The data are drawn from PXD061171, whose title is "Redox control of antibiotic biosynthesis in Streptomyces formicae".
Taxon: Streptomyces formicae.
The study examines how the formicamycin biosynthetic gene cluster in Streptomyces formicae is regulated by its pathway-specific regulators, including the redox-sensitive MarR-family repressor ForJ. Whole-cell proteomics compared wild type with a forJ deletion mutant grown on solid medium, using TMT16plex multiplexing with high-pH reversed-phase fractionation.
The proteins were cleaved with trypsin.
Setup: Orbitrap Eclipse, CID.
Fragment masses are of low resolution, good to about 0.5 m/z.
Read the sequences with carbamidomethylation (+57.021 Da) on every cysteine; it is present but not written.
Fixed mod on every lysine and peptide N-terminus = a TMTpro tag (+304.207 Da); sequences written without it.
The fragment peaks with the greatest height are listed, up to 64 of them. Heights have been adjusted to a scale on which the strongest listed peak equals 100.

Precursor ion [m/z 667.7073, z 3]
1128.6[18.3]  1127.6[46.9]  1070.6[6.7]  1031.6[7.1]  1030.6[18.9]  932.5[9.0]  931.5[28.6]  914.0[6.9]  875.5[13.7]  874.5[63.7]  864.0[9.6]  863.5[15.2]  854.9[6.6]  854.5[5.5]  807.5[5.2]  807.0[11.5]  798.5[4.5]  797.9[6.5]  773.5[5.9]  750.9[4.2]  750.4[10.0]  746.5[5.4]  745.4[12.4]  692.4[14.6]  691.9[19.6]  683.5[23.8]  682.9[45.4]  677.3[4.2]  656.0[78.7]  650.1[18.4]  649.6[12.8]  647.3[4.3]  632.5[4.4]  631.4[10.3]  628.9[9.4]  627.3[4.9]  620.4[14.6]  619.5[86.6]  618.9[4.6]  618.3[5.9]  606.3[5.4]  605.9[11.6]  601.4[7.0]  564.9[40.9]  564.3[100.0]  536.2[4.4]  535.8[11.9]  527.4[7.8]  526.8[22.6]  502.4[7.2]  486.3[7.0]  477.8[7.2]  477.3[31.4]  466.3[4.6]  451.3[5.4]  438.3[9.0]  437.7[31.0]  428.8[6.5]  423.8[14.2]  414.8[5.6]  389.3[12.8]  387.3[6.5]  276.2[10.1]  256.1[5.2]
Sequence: VAGSPGTPVWNELLTR 99%
PTMs: only the fixed ones
Calculated monoisotopic mass: 2000.1016 Da
Precursor error: -0.7 ppm
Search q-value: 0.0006
Source protein: SgaA-like protein (KY5_5982c, A0A291QGR2)
Position in protein: 158-173
Protein's organism: Streptomyces formicae
Observed mass: 2000.100 Da
Residues whose order the peaks leave open: V1-S4, P5-G6
Fragment annotation:
1128.6[18.3] [y9 13C]  1127.6[46.9] [y9]  1070.6[6.7] [b9]  1031.6[7.1] [y8 13C]  1030.6[18.9] [y8]  932.5[9.0] [y7 13C]  931.5[28.6] [y7]  914.0[6.9] [b15 2+]  875.5[13.7] [b7 13C]  874.5[63.7] [b7]  864.0[9.6] [?]  863.5[15.2] [b14 2+]  854.9[6.6] [?]  854.5[5.5] [b14-H2O 2+]  807.5[5.2] [?]  807.0[11.5] [b13 2+]  798.5[4.5] [?]  797.9[6.5] [?]  773.5[5.9] [b6]  750.9[4.2] [?]  750.4[10.0] [b12 2+]  746.5[5.4] [y6 13C]  745.4[12.4] [y6]  692.4[14.6] [?]  691.9[19.6] [y12 2+]  683.5[23.8] [?]  682.9[45.4] [y12-H2O 2+]  677.3[4.2] [?]  656.0[78.7] [?]  650.1[18.4] [?]  649.6[12.8] [?]  647.3[4.3] [?]  632.5[4.4] [y5 13C]  631.4[10.3] [y5]  628.9[9.4] [b10 2+]  627.3[4.9] [?]  620.4[14.6] [b4 13C]  619.5[86.6] [b4]  618.9[4.6] [?]  618.3[5.9] [?]  606.3[5.4] [?]  605.9[11.6] [y10-H2O 2+]  601.4[7.0] [b4-H2O]  564.9[40.9] [?]  564.3[100.0] [y9 2+]  536.2[4.4] [?]  535.8[11.9] [b9 2+]  527.4[7.8] [?]  526.8[22.6] [b9-H2O 2+]  502.4[7.2] [y4]  486.3[7.0] [b8 2+]  477.8[7.2] [?]  477.3[31.4] [b8-H2O 2+]  466.3[4.6] [y7 2+]  451.3[5.4] [?]  438.3[9.0] [?]  437.7[31.0] [b7 2+]  428.8[6.5] [?]  423.8[14.2] [?]  414.8[5.6] [?]  389.3[12.8] [y3]  387.3[6.5] [?]  276.2[10.1] [y2]  256.1[5.2] [?]